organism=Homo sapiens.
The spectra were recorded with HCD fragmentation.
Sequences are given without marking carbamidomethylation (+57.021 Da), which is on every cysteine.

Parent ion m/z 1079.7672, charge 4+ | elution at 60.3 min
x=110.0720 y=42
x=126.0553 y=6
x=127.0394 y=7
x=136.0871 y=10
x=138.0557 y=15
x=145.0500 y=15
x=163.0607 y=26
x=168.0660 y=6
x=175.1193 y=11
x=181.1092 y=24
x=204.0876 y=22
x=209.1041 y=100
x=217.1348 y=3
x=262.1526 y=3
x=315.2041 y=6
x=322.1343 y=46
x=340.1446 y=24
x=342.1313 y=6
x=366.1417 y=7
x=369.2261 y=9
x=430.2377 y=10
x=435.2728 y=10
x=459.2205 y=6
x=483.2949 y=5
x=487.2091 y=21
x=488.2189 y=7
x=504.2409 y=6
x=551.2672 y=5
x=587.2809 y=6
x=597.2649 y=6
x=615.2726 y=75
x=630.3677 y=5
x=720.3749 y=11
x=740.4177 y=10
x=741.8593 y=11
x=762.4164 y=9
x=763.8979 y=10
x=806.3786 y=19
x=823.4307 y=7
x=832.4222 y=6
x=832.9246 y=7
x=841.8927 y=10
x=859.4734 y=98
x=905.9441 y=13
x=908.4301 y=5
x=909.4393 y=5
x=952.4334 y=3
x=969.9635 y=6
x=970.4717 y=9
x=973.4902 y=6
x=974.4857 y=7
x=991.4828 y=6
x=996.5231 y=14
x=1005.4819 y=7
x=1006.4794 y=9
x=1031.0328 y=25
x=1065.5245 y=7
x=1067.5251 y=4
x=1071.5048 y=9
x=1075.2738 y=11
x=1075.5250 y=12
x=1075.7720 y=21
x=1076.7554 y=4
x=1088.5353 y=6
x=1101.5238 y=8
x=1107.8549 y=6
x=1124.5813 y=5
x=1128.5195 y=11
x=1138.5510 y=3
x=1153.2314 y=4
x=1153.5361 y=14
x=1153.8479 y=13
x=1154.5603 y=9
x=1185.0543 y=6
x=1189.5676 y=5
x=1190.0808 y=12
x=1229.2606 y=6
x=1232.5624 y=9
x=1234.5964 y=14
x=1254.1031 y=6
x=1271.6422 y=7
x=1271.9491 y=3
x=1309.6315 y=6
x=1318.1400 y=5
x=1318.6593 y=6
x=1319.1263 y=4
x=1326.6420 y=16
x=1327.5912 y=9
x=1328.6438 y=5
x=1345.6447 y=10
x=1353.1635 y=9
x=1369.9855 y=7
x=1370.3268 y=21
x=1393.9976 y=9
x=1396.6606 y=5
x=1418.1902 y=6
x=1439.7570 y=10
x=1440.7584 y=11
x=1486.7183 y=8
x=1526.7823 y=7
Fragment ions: immonium H at 110.0720, y1+ at 175.1193, a2+ at 181.1092, b2+ at 209.1041, b3-H2O+ at 322.1343, b3+ at 340.1446, y7++ at 430.2377, y3+ at 435.2728, a4+ at 459.2205, b4+ at 487.2091, b9++ at 551.2672, a5+ at 587.2809, b5-H2O+ at 597.2649, b5+ at 615.2726, y12++ at 720.3749, b12++ at 741.8593, y6+ at 762.4164, y13++ at 763.8979, b13++ at 806.3786, y14-H2O++ at 823.4307, y14++ at 832.4222, y14++ 13C at 832.9246, b14++ at 841.8927, y7+ at 859.4734, y15++ at 905.9441, b16++ at 969.9635, b16++ 13C at 970.4717, y16++ at 974.4857, y8+ at 996.5231, b17++ at 1005.4819, y17++ at 1031.0328, precursor-H2O++++ at 1075.2738, precursor-NH3++++ at 1075.5250, precursor-NH3++++ 13C at 1075.7720, y18++ at 1088.5353, b9+ at 1101.5238, y9+ at 1124.5813, b19++ at 1128.5195, y29+++ at 1153.2314, b20++ at 1185.0543, y20++ at 1189.5676, b10+ at 1232.5624, y31+++ at 1234.5964, y10+ at 1271.6422, b11+ at 1345.6447, y23++ at 1353.1635, y34+++ at 1369.9855, y34+++ 13C at 1370.3268, y12+ at 1439.7570, y12+ 13C at 1440.7584, y13+ at 1526.7823
Top candidate: HAMFQPFLEMIHEAQQAMDIHFHSPAFQHPPTEFIR, probability 0.99
Modifications: none
Calculated mass: 4315.0343 Da
Bonds covered: 27 of 35
Source protein: Clusterin (CLU, P10909)
Residues: 241-276
Species: Homo sapiens
Order not fixed by the main ion series: H1-A2, P6-F7, L8-E9, P25-A26, P31-E33, F34-I35